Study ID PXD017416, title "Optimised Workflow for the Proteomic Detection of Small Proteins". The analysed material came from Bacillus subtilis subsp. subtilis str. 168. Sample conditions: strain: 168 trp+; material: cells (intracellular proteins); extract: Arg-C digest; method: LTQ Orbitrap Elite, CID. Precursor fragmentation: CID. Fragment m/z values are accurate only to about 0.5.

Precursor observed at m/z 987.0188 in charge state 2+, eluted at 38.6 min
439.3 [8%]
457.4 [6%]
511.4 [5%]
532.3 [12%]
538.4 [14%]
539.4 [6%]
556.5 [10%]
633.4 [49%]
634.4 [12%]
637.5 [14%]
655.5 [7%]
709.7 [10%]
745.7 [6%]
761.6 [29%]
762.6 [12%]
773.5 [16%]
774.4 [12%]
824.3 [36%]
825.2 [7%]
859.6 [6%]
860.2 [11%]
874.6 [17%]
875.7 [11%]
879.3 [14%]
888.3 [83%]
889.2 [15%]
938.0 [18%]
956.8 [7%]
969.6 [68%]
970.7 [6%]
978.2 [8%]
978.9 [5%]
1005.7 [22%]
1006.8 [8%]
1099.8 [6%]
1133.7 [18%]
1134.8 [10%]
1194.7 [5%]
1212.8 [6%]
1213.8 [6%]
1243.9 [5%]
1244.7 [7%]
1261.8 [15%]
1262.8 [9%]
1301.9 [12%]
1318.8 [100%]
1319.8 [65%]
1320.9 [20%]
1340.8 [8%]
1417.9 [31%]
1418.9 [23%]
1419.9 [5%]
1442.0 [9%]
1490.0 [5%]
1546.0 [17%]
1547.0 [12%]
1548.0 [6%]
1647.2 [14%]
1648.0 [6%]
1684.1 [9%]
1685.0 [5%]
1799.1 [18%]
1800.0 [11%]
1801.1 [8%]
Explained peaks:
532.3 y4
633.4 y5
761.6 y6
874.6 y7
1005.7 y8
1133.7 y9
1261.8 y10
1318.8 y11
1417.9 y12
709.7 y12(2+)
1546.0 y14
773.5 y14(2+)
1647.2 y15
824.3 y15(2+)
859.6 y16(2+)
888.3 y17(2+)
938.0 y18(2+)
556.5 b7
655.5 b8
1099.8 b12
1212.8 b13
1340.8 b14
1442.0 b15
1684.1 b17
1799.1 b18
1243.9 y10-H2O
1244.7 y10-NH3
1301.9 y11-NH3
879.3 y17-H2O(2+)
538.4 b7-H2O
637.5 b8-H2O
1194.7 b13-H2O
457.4 a6
978.2 precursor-H2O(2+)
634.4 y5 M+1
762.6 y6 M+1
875.7 y7 M+1
1006.8 y8 M+1
1134.8 y9 M+1
1262.8 y10 M+1
1319.8 y11 M+1
1418.9 y12 M+1
1547.0 y14 M+1
1648.0 y15 M+1
1685.0 b17 M+1
1800.0 b18 M+1
Putative peptide: VVGATGAVGQQMLKTLEDR
How sure: high, 99%
Next best: none close
Modified residues: none
Chemical formula: C83H145N25O28S
Precursor mass error: -9.2 ppm
Intensity explained: 80%
Bonds covered: 16 of 18
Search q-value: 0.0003
Protein match: Aspartate-semialdehyde dehydrogenase (asd, Q04797)
Neutral mass: 1972.023 Da
Order not fixed by the main ion series: G6-A7, L16-E17